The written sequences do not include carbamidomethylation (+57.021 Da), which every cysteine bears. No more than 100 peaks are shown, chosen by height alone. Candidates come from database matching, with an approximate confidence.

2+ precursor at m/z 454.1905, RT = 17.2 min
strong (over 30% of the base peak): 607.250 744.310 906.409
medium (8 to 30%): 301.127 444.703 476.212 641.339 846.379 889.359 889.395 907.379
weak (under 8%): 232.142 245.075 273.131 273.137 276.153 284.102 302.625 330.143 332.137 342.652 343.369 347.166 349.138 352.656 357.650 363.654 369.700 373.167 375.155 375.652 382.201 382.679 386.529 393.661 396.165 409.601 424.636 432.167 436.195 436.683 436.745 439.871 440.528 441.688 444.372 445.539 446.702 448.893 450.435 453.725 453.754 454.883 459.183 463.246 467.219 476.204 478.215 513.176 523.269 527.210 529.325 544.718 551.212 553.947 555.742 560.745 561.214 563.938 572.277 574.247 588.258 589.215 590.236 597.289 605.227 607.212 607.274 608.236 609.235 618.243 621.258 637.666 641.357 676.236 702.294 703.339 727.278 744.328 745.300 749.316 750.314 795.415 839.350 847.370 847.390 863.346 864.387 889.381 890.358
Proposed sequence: YHMEDGR
Estimated confidence: 0.99
Modified residues: none | Elemental formula: C37H54N12O13S | Calculated monoisotopic mass: 906.3654 Da | Error: +1.2 ppm | Explained intensity: 36% | Backbone bonds with an ion: 5 of 6 | Neutral mass: 906.366 Da | Residues the ladder does not order: G6-R7
Peak labels:
- y5, 607.250
- y6, 744.310
- b2, 301.127
- y4, 476.212
- y3, 347.166
- b5, 676.236
- internal HMED, 513.176
- b3, 432.167
- y6-H2O++, 363.654
- y6-NH3, 727.278
- b4, 561.214
- a2, 273.137
- y4-NH3, 459.183
- y2, 232.142
- y3-NH3, 330.143

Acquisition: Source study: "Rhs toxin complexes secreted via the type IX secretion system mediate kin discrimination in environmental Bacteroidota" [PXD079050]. The biological source of the sample is Chryseobacterium nematophagum. Sample details: material: culture supernatant (secreted proteins); genotype: wild type; time: overnight culture; extract: TCA precipitation. Peptides were generated by digestion with trypsin. Run on timsTOF HT.